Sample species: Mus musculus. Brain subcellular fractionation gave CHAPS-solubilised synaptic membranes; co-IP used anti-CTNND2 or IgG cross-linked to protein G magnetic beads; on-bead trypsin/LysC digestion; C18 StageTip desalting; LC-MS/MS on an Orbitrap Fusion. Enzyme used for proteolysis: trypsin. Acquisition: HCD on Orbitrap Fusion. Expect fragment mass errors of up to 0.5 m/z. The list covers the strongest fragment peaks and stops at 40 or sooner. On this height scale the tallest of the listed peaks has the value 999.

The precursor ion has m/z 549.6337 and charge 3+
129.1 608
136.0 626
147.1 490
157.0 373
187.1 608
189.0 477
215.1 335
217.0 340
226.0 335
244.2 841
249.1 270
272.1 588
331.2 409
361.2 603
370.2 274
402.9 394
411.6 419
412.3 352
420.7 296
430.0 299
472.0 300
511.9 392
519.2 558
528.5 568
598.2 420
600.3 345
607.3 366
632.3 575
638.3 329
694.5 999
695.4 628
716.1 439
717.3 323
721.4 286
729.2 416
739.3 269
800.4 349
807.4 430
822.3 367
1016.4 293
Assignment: HRVTSGTTLSYLSPK (very strong)
PTMs: none
Calculated mass: 1645.8788 Da
Intensity explained: 35%
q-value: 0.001
Protein's organism: Mus musculus
Observed mass: 1645.879 Da
Fragment ions:
  694.5 y_6
  244.2 y_2
  136.0 Y immonium
  129.1 y_1-H2O
  147.1 y_1
  807.4 y_7
  331.2 y_3
  607.3 y_5
  638.3 b_6
  420.7 b_8^2
  721.4 b_7-H2O
  370.2 b_7^2
  739.3 b_7